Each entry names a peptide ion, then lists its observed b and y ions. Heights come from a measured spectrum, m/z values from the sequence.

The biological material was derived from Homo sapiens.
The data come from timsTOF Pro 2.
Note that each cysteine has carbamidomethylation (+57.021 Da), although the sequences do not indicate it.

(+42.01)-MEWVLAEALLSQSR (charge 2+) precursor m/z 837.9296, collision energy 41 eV
MZ 262.1510 INT 88.87 = y2
MZ 303.1009 INT 36.11 = b2
MZ 390.2096 INT 44.43 = y3
MZ 477.2416 INT 38.89 = y4
MZ 489.1802 INT 73.14 = b3
MZ 588.2487 INT 100.00 = b4
MZ 590.3256 INT 97.22 = y5
MZ 701.3327 INT 11.11 = b5
MZ 703.4097 INT 23.14 = y6
MZ 772.3698 INT 51.86 = b6
MZ 774.4468 INT 37.04 = y7
MZ 901.4124 INT 24.07 = b7
MZ 903.4894 INT 12.96 = y8
MZ 972.4495 INT 13.89 = b8
MZ 974.5266 INT 22.22 = y9
MZ 1087.6106 INT 9.26 = y10

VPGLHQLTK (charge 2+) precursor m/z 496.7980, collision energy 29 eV
MZ 248.1605 INT 63.43 = y2
MZ 254.1499 INT 56.98 = b3
MZ 361.2445 INT 48.39 = y3
MZ 367.2340 INT 53.76 = b4
MZ 489.3031 INT 60.21 = y4
MZ 504.2929 INT 27.95 = b5
MZ 626.3621 INT 92.48 = y5
MZ 632.3515 INT 30.10 = b6
MZ 739.4461 INT 46.24 = y6
MZ 745.4355 INT 29.03 = b7
MZ 796.4676 INT 100.00 = y7
MZ 846.4832 INT 11.83 = b8
MZ 893.5203 INT 77.44 = y8

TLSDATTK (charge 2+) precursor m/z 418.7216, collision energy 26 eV
MZ 215.1390 INT 8.79 = b2
MZ 248.1605 INT 20.69 = y2
MZ 349.2082 INT 14.83 = y3
MZ 417.1980 INT 1.83 = b4
MZ 420.2453 INT 25.46 = y4
MZ 535.2722 INT 20.51 = y5
MZ 622.3043 INT 100.00 = y6
MZ 735.3883 INT 7.69 = y7

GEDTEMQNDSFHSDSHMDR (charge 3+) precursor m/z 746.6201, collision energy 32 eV
MZ 302.0983 INT 100.00 = b3
MZ 403.1460 INT 40.58 = b4
MZ 421.1864 INT 10.14 = y3
MZ 492.7012 INT 39.14 = y8^2
MZ 532.1885 INT 65.23 = b5
MZ 558.2453 INT 7.24 = y4
MZ 566.2355 INT 48.56 = y9^2
MZ 609.7515 INT 34.79 = y10^2
MZ 645.2773 INT 28.27 = y5
MZ 663.2290 INT 39.14 = b6
MZ 667.2650 INT 23.19 = y11^2
MZ 696.2621 INT 51.46 = b12^2
MZ 724.2864 INT 73.19 = y12^2
MZ 788.3157 INT 51.46 = y13^2
MZ 791.2876 INT 32.62 = b7
MZ 847.3363 INT 36.23 = y7
MZ 853.8359 INT 64.50 = y14^2
MZ 909.3370 INT 18.12 = b16^2
MZ 918.3572 INT 39.14 = y15^2
MZ 968.8810 INT 23.19 = y16^2
MZ 984.3952 INT 17.40 = y8
MZ 1026.3945 INT 54.35 = y17^2
MZ 1032.3707 INT 16.66 = b18^2
MZ 1218.4956 INT 8.70 = y10

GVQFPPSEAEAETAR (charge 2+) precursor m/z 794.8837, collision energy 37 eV
MZ 285.1557 INT 100.00 = b3
MZ 347.2037 INT 46.48 = y3
MZ 432.2242 INT 49.29 = b4
MZ 529.2769 INT 57.76 = b5
MZ 547.2834 INT 30.98 = y5
MZ 747.3632 INT 59.13 = y7
MZ 1060.4906 INT 16.91 = y10
MZ 1157.5433 INT 33.81 = y11

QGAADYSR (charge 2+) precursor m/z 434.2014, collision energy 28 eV
MZ 262.1510 INT 72.41 = y2
MZ 425.2143 INT 100.00 = y3
MZ 540.2413 INT 62.06 = y4
MZ 611.2784 INT 96.53 = y5
MZ 682.3155 INT 60.35 = y6
MZ 739.3369 INT 81.05 = y7

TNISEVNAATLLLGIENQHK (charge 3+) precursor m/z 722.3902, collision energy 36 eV
MZ 216.0979 INT 90.09 = b2
MZ 284.1717 INT 100.00 = y2
MZ 329.1819 INT 60.40 = b3
MZ 412.2303 INT 48.51 = y3
MZ 416.2140 INT 42.58 = b4
MZ 469.7563 INT 38.62 = y8^2
MZ 526.2732 INT 33.67 = y4
MZ 545.2566 INT 25.73 = b5
MZ 582.8404 INT 25.73 = y10^2
MZ 633.3643 INT 62.35 = y11^2
MZ 644.3250 INT 9.90 = b6
MZ 655.3158 INT 11.88 = y5
MZ 668.8828 INT 48.51 = y12^2
MZ 704.4014 INT 11.88 = y13^2
MZ 758.3679 INT 54.44 = b7
MZ 761.4229 INT 40.60 = y14^2
MZ 768.3999 INT 61.38 = y6
MZ 810.9570 INT 43.55 = y15^2
MZ 825.4213 INT 94.04 = y7
MZ 829.4050 INT 21.78 = b8
MZ 875.4783 INT 31.69 = y16^2
MZ 918.9943 INT 10.89 = y17^2
MZ 938.5054 INT 21.78 = y8
MZ 975.5364 INT 9.90 = y18^2
MZ 1051.5895 INT 50.49 = y9
MZ 1114.5739 INT 19.80 = b11
MZ 1336.7583 INT 34.64 = y12
MZ 1407.7954 INT 21.78 = y13